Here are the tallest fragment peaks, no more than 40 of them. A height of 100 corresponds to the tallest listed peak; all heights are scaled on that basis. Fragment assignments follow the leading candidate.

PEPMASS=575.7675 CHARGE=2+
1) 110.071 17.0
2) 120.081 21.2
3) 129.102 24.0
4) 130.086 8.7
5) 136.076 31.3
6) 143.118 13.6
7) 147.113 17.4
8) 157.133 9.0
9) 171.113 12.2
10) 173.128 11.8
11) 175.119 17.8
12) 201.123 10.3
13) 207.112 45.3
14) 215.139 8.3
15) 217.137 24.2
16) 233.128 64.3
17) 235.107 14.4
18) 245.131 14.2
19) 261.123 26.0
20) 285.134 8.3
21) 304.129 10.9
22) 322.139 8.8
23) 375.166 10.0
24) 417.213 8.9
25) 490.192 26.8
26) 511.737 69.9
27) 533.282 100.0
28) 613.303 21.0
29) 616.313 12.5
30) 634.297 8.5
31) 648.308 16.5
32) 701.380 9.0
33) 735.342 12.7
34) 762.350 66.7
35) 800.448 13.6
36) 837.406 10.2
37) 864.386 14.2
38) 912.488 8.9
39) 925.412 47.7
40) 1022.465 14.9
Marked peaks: 120.081 = immonium F, 136.076 = immonium Y, 175.119 = y1, 233.128 = internal-PY-CO, 261.123 = internal-PY, 375.166 = internal-PYN, 490.192 = internal-PYND, 511.737 = y8^2, 533.282 = y4, 648.308 = y5, 762.350 = y6, 925.412 = y7, 1022.465 = y8
Proposed peptide: GAPYNDPNFR
Conf.: secure, 99%
Lower-ranked matches: n/a
Elemental formula: C51H71N15O16 | Bonds covered: 6 of 9 | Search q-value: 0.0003 | Observed mass: 1149.520 Da

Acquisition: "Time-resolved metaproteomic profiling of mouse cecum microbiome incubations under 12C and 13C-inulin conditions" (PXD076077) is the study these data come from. Peptides were generated by digestion with trypsin. Mass spectrometer: Orbitrap Fusion. Fragmentation method: HCD.